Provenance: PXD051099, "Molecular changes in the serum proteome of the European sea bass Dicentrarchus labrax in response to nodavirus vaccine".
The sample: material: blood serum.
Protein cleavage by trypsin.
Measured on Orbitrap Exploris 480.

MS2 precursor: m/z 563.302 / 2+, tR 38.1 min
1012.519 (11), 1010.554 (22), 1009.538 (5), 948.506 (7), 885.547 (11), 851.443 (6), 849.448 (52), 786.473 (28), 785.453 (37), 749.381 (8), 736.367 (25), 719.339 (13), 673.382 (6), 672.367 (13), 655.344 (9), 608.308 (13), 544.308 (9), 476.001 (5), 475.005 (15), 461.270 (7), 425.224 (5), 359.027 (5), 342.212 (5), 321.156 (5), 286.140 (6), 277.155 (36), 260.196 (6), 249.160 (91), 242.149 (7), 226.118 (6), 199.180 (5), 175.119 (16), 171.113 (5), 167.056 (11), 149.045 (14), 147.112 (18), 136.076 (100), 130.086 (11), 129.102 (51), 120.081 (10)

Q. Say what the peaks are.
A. y1 147.11 | y2 260.20 | y4 461.27 | y5 608.31 | y6 736.37 | y7 849.45 | y7 2+ 425.22 | y8 1012.52 | b2 277.16 | y1-H2O 129.10 | y1-NH3 130.09 | y5-CH4SO 544.31 | y6-CH4SO 672.37 | y6-NH3 719.34 | y7-CH4SO 785.45 | y8-CH4SO 948.51 | a2 249.16 | int LQ 242.15 | immonium Y 136.08

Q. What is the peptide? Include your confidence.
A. LYLQM[Oxidation]NSLK
Estimated confidence: 99%

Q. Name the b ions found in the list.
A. b2.

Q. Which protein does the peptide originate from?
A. Immunoglobulin heavy variable 6-1 (A0A8C4E5I9), residues 88 to 96 (other genes whose proteins hold it: 20).

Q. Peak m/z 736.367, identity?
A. mz=736.367; ion=y6; description=the last 6 residues (QMNSLK), charge 1+

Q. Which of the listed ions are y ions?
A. y1, y2, y4, y5, y6, y7 and y8.